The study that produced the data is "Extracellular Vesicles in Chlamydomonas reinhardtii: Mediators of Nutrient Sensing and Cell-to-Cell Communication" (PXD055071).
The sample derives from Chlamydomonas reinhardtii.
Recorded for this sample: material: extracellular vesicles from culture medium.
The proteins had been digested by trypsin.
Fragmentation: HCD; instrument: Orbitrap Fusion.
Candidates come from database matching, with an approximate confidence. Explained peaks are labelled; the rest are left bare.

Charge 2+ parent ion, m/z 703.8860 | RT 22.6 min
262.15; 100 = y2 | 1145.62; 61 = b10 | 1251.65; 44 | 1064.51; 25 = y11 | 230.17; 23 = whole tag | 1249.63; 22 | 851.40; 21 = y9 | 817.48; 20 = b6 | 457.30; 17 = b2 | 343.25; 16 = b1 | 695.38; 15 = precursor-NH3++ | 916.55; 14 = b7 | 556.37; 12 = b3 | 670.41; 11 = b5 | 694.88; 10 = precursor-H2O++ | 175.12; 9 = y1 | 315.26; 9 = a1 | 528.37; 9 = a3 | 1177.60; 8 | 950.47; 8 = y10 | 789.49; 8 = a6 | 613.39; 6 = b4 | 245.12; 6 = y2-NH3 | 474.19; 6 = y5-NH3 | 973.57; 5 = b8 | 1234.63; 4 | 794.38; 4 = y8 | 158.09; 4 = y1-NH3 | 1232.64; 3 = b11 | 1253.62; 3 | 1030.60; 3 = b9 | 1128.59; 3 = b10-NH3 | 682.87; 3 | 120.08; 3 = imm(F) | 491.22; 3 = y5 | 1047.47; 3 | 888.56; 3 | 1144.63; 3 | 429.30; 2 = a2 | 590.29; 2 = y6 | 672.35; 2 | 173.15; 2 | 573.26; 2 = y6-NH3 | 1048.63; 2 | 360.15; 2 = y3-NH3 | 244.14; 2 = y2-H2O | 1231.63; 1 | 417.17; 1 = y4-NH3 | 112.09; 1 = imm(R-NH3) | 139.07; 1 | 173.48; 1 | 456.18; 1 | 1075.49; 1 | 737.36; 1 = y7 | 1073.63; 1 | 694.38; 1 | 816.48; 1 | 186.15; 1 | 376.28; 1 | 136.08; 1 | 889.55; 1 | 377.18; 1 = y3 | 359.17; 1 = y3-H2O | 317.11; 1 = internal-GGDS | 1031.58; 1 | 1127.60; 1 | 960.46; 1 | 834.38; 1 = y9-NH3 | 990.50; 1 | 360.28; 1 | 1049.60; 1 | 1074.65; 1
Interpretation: [TMT6plex]-LNVGGFVGGDSR, probability 0.99
Mods: a TMT 6/10/11-plex tag on the N-terminus; Share of listed intensity explained: 79%; Bonds covered: 11 of 11; Source protein: Uncharacterized protein (CHLRE_09g395769v5, A0A2K3DEL0); Protein's organism: Chlamydomonas reinhardtii; Observed mass: 1405.757 Da